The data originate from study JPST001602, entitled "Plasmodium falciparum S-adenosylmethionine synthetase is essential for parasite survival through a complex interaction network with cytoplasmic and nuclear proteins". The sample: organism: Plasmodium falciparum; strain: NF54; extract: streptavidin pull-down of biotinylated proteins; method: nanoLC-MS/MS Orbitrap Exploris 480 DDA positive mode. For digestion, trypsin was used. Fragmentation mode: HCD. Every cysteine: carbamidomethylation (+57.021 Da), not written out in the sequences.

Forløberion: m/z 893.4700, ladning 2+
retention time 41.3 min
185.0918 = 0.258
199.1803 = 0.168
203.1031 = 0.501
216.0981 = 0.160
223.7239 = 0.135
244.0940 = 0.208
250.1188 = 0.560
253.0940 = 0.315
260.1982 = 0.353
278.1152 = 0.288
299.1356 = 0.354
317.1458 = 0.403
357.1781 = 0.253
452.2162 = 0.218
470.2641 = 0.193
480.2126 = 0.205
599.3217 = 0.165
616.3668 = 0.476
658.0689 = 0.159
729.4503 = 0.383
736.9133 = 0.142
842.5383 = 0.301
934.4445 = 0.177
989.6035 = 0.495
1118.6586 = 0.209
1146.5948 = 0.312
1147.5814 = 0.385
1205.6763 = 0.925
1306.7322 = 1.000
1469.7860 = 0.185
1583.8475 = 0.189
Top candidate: TTNYTSEFLINELIK, secure
Modifications: none
Molecular formula: C81H128N18O27
Error: +3.3 ppm
Explained intensity: 81%
Cleavages seen: 10 of 14
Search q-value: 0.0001
Neutral mass: 1784.925 Da
What each peak is: y11 (1306.7322); y10 (1205.6763); NY-CO internal (250.1188); b2 (203.1031); y8 (989.6035); y5 (616.3668); b3 (317.1458); y6 (729.4503); b3-H2O (299.1356); y2 (260.1982); y7 (842.5383); NY internal (278.1152); b2-H2O (185.0918); INE internal (357.1781); a4 (452.2162); y9 (1118.6586); NE internal (244.0940); b4 (480.2126); LINE internal (470.2641); y13 (1583.8475); y12 (1469.7860); TN internal (216.0981)